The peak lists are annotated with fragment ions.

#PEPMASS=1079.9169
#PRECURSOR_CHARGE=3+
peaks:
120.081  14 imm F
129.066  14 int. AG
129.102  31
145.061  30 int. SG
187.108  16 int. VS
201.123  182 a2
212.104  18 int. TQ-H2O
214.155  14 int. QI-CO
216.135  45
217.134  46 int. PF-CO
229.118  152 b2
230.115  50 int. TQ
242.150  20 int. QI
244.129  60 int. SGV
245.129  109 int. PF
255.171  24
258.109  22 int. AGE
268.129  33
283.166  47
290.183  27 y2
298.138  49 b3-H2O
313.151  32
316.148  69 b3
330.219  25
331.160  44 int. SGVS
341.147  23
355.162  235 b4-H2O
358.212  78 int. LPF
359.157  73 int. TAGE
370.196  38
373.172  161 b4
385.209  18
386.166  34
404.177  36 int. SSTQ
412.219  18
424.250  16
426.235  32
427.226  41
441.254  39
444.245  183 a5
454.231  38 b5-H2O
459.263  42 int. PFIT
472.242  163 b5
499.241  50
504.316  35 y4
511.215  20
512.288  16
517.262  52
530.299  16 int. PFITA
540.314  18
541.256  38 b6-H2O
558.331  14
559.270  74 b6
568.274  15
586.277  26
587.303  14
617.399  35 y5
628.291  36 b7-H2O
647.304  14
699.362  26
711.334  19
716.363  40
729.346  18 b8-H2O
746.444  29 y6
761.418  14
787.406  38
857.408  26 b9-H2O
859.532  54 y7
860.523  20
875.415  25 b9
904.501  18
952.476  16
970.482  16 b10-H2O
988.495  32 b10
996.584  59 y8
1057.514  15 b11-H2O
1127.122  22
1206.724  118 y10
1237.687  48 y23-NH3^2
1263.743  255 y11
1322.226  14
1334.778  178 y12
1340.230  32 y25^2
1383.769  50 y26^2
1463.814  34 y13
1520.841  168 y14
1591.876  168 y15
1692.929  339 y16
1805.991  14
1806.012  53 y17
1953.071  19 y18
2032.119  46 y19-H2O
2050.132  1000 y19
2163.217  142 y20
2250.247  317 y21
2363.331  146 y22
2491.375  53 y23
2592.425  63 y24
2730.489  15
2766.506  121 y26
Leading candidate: DLSGVSSTQISLPFITAGEAGPLHLELTLTR[Methyl]
Confidence in the match: 0.85
Competing matches: something else 0.15
PTMs: methylation on R31
Elemental formula: C144H237N37O47
Calculated mass: 3236.7293 Da
Share of listed intensity explained: 85%
Protein: Chaperone protein DnaK (dnaK, P17820)
Residues: 242-272
Organism: Bacillus subtilis
Measured neutral mass: 3236.729 Da

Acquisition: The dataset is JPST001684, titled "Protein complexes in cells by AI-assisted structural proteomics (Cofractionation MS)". Sample source (organism): Bacillus subtilis subsp. subtilis str. 168. Recorded for this sample: strain: 168. The digest was prepared with trypsin. Analysis was carried out on Q Exactive.